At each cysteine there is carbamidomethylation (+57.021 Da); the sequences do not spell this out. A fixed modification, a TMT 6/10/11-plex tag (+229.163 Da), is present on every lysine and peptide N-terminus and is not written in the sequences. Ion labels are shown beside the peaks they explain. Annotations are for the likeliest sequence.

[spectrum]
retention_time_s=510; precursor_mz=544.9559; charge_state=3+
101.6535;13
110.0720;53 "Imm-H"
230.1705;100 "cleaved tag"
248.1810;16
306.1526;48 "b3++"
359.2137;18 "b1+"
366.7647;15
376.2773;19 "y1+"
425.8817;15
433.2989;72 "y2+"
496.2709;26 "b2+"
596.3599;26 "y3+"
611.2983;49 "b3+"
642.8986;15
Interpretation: EHDVETPYGK - almost certain, 99%
Modified residues: only the fixed ones
Calculated mass: 1631.8561 Da
Precursor mass error: -6.2 ppm
Explained intensity: 85%
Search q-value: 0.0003
Protein match: Protein NDRG1a isoform X1 (ndrg1a, A0AC58HZ95)
Protein's organism: Danio rerio
Measured neutral mass: 1631.846 Da

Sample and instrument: The sample is from Danio rerio. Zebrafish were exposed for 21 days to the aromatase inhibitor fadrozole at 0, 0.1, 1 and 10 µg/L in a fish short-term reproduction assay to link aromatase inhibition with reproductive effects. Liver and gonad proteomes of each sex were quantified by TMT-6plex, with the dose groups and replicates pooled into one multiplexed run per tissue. Sample conditions: material: liver; time: 21 days exposure. The peptides result from digestion with trypsin. Tandem mass spectra were obtained on Q Exactive.